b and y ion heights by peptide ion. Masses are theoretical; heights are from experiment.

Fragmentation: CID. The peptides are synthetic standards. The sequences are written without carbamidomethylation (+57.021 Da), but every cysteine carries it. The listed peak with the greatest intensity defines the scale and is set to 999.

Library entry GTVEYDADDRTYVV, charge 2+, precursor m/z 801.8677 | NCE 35
258.14 2 b3
380.22 13 y3
387.19 17 b4
434.21 1 y7²⁺
481.27 13 y4
527.25 2 y9²⁺
550.25 26 b5
561.74 4 b10²⁺
612.26 37 b11²⁺
637.37 26 y5
665.28 34 b6
673.30 11 y11²⁺
693.79 368 b12²⁺
722.83 17 y12²⁺
736.31 36 b7
743.33 999 b13²⁺
752.39 34 y6
773.36 3 y13²⁺
851.34 21 b8
867.42 54 y7
938.46 53 y8
966.37 22 b9
1053.48 95 y9
1122.47 66 b10
1216.55 66 y10
1223.52 100 b11
1345.59 23 y11
1386.58 345 b12
1444.66 1 y12
1485.65 14 b13

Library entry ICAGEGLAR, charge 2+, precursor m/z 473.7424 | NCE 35
175.12 15 y1
246.16 74 y2
274.12 326 b2
337.19 1 y7²⁺
345.16 109 b3
359.24 11 y3
402.18 13 b4
416.26 102 y4
417.20 225 y8²⁺
531.22 32 b5
545.30 34 y5
588.24 7 b6
602.33 271 y6
673.36 999 y7
701.33 14 b7
772.37 11 b8
833.39 86 y8

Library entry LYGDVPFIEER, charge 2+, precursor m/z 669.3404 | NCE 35
277.15 72 b2
304.16 27 y2
334.18 15 b3
395.71 8 y6²⁺
433.20 62 y3
445.24 3 y7²⁺
449.20 78 b4
531.27 19 y9²⁺
546.29 21 y4
548.27 419 b5
612.80 57 y10²⁺
645.32 7 b6
693.36 20 y5
790.41 999 y6
792.39 26 b7
889.48 113 y7
905.48 37 b8
1004.50 33 y8
1034.52 15 b9
1061.53 385 y9
1163.56 6 b10
1224.59 9 y10

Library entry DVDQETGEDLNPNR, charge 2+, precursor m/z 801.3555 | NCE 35
289.16 19 y2
330.13 20 b3
386.21 999 y3
429.21 1 y7²⁺
458.19 39 b4
500.26 686 y4
572.77 5 y10²⁺
587.23 189 b5
613.34 113 y5
636.79 95 y11²⁺
688.28 153 b6
694.31 213 y12²⁺
728.37 334 y6
743.84 9 y13²⁺
745.30 44 b7
857.41 133 y7
874.34 179 b8
914.43 328 y8
989.37 85 b9
1015.48 423 y9
1102.45 420 b10
1144.52 140 y10
1216.50 800 b11
1272.58 13 y11
1313.55 16 b12
1387.61 16 y12
1427.59 24 b13

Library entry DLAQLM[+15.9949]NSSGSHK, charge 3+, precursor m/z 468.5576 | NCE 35
147.11 42 y1
186.11 1 y3²⁺
229.12 180 b2
258.13 9 y5²⁺
284.17 3 y2
300.16 58 b3
358.67 40 y7²⁺
371.20 23 y3
428.21 34 b4
428.23 34 y4
432.19 74 y8²⁺
488.73 171 y9²⁺
515.26 21 y5
541.30 41 b5
552.76 190 y10²⁺
588.28 999 y11²⁺
602.29 7 y6
629.28 364 b12²⁺
644.82 77 y12²⁺
688.33 19 b6
716.33 26 y7
802.38 1 b7
863.37 2 y8
889.41 1 b8
976.44 2 b9
976.45 2 y9
1257.55 1 b12

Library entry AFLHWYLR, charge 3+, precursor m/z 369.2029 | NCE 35
175.12 9 y1
219.11 351 b2
226.14 1 y3²⁺
235.13 16 b4²⁺
288.20 43 y2
319.18 1 y4²⁺
328.17 8 b5²⁺
332.20 9 b3
409.70 15 b6²⁺
451.27 38 y3
466.24 2 b7²⁺
469.26 25 b4
517.78 999 y7²⁺
637.35 156 y4
655.34 1 b5
774.40 5 y5
818.40 1 b6

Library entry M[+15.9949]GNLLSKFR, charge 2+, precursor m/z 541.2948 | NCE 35
175.12 142 y1
205.06 238 b2
269.16 3 y4²⁺
319.11 323 b3
322.19 435 y2
382.24 28 y6²⁺
432.19 336 b4
439.27 180 y7²⁺
450.28 241 y3
454.24 31 b8²⁺
467.78 117 y8²⁺
537.31 505 y4
545.28 25 b5
632.31 45 b6
650.40 999 y5
760.40 44 b7
763.48 438 y6
877.53 122 y7
907.47 116 b8
934.55 97 y8